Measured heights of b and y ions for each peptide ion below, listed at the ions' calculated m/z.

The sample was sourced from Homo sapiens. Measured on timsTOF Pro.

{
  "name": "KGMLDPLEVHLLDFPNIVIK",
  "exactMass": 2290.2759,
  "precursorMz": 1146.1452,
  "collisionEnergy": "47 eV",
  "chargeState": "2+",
  "mzs": [430.248, 545.275, 683.445, 755.412, 830.513, 884.455, 945.540, 1120.582, 1233.666],
  "intensities": [78, 20, 100, 24, 48, 48, 22, 50, 82],
  "ann": ["b4", "b5", "y6", "b7", "y7", "b8", "y8", "b10", "b11"]
}

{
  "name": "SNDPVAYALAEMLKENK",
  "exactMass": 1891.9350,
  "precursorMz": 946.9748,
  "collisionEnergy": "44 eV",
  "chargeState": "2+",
  "mzs": [513.230, 584.267, 762.418, 891.460, 1002.489, 1309.682, 1380.719, 1503.751],
  "intensities": [10, 100, 37, 51, 50, 31, 9, 10],
  "ann": ["b5", "b6", "y6", "y7", "b10", "y11", "y12", "b14"]
}

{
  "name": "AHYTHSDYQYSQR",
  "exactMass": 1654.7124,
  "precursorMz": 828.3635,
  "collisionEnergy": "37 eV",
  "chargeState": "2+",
  "mzs": [209.103, 303.178, 372.167, 390.210, 473.214, 610.273, 681.331, 812.332, 844.395, 1046.454, 1103.454, 1183.513, 1284.560],
  "intensities": [36, 71, 100, 52, 50, 9, 18, 19, 20, 29, 22, 17, 19],
  "ann": ["b2", "y2", "b3", "y3", "b4", "b5", "y5", "b7", "y6", "y8", "b9", "y9", "y10"]
}

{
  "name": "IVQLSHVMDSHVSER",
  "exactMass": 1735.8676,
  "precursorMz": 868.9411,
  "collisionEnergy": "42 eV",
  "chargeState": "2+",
  "mzs": [304.162, 341.218, 391.194, 454.302, 490.262, 541.334, 627.321, 678.393, 714.353, 777.462, 829.380, 960.420, 1023.529, 1059.489, 1110.561, 1196.548, 1283.580],
  "intensities": [26, 63, 44, 60, 17, 35, 17, 9, 100, 45, 34, 18, 8, 19, 9, 26, 10],
  "ann": ["y2", "b3", "y3", "b4", "y4", "b5", "y5", "b6", "y6", "b7", "y7", "y8", "b9", "y9", "b10", "y10", "y11"]
}

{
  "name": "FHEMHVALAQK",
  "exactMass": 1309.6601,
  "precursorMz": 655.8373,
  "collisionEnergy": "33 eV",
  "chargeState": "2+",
  "mzs": [275.171, 346.208, 414.177, 459.293, 545.218, 682.277, 852.382, 897.497, 965.466, 1026.540, 1036.503, 1164.562],
  "intensities": [67, 53, 39, 100, 29, 52, 37, 55, 12, 16, 12, 47],
  "ann": ["y2", "y3", "b3", "y4", "b4", "b5", "b7", "y8", "b8", "y9", "b9", "b10"]
}

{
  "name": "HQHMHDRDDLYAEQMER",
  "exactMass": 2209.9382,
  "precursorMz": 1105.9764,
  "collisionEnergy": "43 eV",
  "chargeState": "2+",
  "mzs": [563.261, 692.303, 786.310, 1039.488, 1172.465],
  "intensities": [82, 22, 100, 89, 87],
  "ann": ["y4", "y5", "b6", "y8", "b9"]
}

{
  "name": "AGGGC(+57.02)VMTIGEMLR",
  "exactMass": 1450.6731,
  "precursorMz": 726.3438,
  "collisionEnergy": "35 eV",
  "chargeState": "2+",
  "mzs": [243.109, 403.139, 419.243, 502.208, 548.286, 605.308, 633.248, 718.392, 734.296, 819.439, 950.480, 1049.548, 1209.579],
  "intensities": [57, 23, 17, 48, 33, 100, 6, 39, 13, 70, 99, 36, 12],
  "ann": ["b4", "b5", "y3", "b6", "y4", "y5", "b7", "y6", "b8", "y7", "y8", "y9", "y10"]
}

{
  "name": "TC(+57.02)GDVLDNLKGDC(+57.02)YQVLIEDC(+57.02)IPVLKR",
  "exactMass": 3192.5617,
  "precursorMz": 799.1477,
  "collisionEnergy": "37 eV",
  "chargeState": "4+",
  "mzs": [262.086, 306.713, 363.255, 416.298, 434.134, 443.271, 500.784, 515.366, 533.202, 565.305, 612.419, 621.847, 644.796, 646.286, 678.389, 724.811, 725.503, 727.924, 761.313, 791.953, 870.372, 875.356, 885.534, 919.906, 953.500, 976.448, 988.440, 1000.561, 1032.990, 1039.524, 1116.535, 1129.603, 1155.025, 1160.114, 1242.688, 1355.771],
  "intensities": [38, 58, 20, 27, 63, 8, 54, 32, 48, 33, 100, 61, 29, 19, 42, 41, 36, 37, 30, 37, 41, 40, 8, 50, 15, 38, 7, 63, 20, 58, 8, 7, 7, 25, 8, 24],
  "ann": ["b2", "y5²⁺", "y6²⁺", "y3", "b4", "y7²⁺", "y8²⁺", "y4", "b5", "y9²⁺", "y5", "y10²⁺", "b12²⁺", "b6", "y11²⁺", "b13²⁺", "y6", "y12²⁺", "b7", "y13²⁺", "b15²⁺", "b8", "y7", "b16²⁺", "y15²⁺", "b17²⁺", "b9", "y8", "b18²⁺", "y17²⁺", "b10", "y9", "b20²⁺", "y19²⁺", "y10", "y11"]
}

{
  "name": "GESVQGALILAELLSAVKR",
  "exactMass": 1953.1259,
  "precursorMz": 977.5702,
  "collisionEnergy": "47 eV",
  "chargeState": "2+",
  "mzs": [373.172, 402.282, 473.319, 501.230, 560.352, 629.289, 673.436, 742.373, 786.520, 855.457, 915.562, 986.599, 1099.683, 1168.621, 1212.767, 1325.851, 1396.889],
  "intensities": [44, 37, 11, 84, 60, 55, 28, 28, 29, 93, 24, 89, 100, 24, 56, 40, 15],
  "ann": ["b4", "y3", "y4", "b5", "y5", "b7", "y6", "b8", "y7", "b9", "y8", "y9", "y10", "b12", "y11", "y12", "y13"]
}

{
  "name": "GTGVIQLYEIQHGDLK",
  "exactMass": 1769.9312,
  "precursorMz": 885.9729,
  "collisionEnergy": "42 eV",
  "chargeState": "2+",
  "mzs": [260.197, 315.166, 428.250, 432.245, 556.309, 569.304, 669.393, 697.363, 810.447, 832.456, 939.489, 1074.583, 1102.553, 1215.637, 1339.700, 1456.779],
  "intensities": [61, 58, 42, 58, 53, 59, 67, 28, 57, 11, 100, 43, 32, 32, 48, 41],
  "ann": ["y2", "b4", "b5", "y4", "b6", "y5", "b7", "y6", "y7", "b8", "y8", "b10", "y9", "y10", "b12", "y12"]
}